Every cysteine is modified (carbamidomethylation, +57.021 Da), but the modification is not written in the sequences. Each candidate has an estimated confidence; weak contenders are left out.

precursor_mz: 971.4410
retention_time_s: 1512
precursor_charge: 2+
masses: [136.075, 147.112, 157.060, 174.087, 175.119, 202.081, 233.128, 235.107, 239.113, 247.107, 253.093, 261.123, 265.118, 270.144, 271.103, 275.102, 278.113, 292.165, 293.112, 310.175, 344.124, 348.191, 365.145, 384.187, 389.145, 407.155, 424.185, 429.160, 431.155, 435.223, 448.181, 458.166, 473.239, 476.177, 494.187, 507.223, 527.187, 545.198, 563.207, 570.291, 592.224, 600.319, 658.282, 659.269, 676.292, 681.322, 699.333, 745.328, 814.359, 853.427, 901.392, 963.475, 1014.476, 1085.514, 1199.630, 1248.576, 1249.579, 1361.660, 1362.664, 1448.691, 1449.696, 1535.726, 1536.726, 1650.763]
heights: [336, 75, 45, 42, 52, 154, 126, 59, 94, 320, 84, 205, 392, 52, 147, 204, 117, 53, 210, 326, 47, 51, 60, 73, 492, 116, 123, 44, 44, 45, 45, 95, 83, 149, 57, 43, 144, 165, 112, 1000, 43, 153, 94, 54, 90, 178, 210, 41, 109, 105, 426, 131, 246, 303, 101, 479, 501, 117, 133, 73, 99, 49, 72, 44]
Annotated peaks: 147.11 -> y1, 310.18 -> y2, 473.24 -> y3, 570.29 -> y4, 699.33 -> y5, 814.36 -> y6, 901.39 -> y7, 1014.48 -> y8, 1085.51 -> y9, 1248.58 -> y10, 1361.66 -> y11, 1448.69 -> y12, 1535.73 -> y13, 293.11 -> b2, 407.16 -> b3, 494.19 -> b4, 292.17 -> y2-H2O, 275.10 -> b2-H2O, 389.15 -> b3-H2O, 476.18 -> b4-H2O, 563.21 -> b5-H2O, 676.29 -> b6-H2O, 265.12 -> a2, 174.09 -> internal NS-CO, 202.08 -> internal NS, 233.13 -> internal PY-CO, 235.11 -> internal YA, 261.12 -> internal PY, 278.11 -> internal YN, 348.19 -> internal IYA, 365.15 -> internal YNS, 424.19 -> internal PYY, 429.16 -> internal SDEP, 435.22 -> internal SIYA, 136.08 -> immonium Y, 1249.58 -> y10 13C, 1362.66 -> y11 13C, 1449.70 -> y12 13C, 1536.73 -> y13 13C
Call: EYNSSIYAISDEPYYK [high, 99%]
Mods: none; Formula: C89H124N18O31; Intensity explained: 76%; Organism: Acetivibrio thermocellus; Observed mass: 1940.867 Da

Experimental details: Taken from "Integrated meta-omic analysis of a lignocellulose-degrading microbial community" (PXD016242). Experimental condition: organism: SEM1b microbial consortium (Ruminiclostridium thermocellum, Coprothermobacter proteolyticus, Methanothermobacter thermautotrophicus and others); material: cells from culture; medium: spruce cellulose medium; time: 18 h. The peptides come from proteins digested with trypsin. Note that the data were acquired on Q Exactive with HCD fragmentation.